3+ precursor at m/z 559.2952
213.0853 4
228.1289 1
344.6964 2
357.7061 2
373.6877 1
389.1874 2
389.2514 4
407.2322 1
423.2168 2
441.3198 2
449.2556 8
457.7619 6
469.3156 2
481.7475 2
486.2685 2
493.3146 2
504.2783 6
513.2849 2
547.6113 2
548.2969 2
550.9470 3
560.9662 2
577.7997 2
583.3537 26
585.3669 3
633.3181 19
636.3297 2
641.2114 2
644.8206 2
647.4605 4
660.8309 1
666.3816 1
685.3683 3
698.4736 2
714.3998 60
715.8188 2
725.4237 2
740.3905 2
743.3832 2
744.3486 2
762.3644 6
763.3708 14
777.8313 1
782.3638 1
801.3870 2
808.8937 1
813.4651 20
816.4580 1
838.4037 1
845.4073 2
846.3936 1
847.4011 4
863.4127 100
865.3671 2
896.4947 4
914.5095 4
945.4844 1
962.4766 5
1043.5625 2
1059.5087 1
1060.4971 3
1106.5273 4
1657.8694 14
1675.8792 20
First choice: KGVAINMVTEEDK[hydroxyisobutyryl]R [0.90]
Elemental formula: C70H122N20O25S; Theoretical neutral mass: 1674.8611 Da; Intensity explained: 75%; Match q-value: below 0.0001; Protein's organism: Mus musculus; Measured neutral mass: 1674.864 Da; Stretches of unproven order: K1-A4, K13-R14
Peaks accounted for: 357.7061 b7^2; 389.2514 y2; 407.2322 b8^2; 441.3198 a5; 449.2556 b9-NH3^2; 457.7619 b9^2; 469.3156 b5; 481.7475 y7^2; 486.2685 y3-H2O; 504.2783 y3; 513.2849 b10-H2O^2; 577.7997 b11-H2O^2; 583.3537 b6; 633.3181 y4; 660.8309 y10^2; 714.3998 b7; 744.3486 y5-H2O; 762.3644 y5; 813.4651 b8; 845.4073 y6-H2O; 846.3936 y6-NH3; 863.4127 y6; 896.4947 b9-H2O; 914.5095 b9; 962.4766 y7; 1043.5625 b10; 1675.8792 precursor

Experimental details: Sample organism: Mus musculus. Sample details: material: kidney. Peptides were produced with trypsin as the protease. For these measurements the instrument was timsTOF Pro. Fragment m/z values are singly charged equivalents where a charge could be assigned, and as recorded otherwise.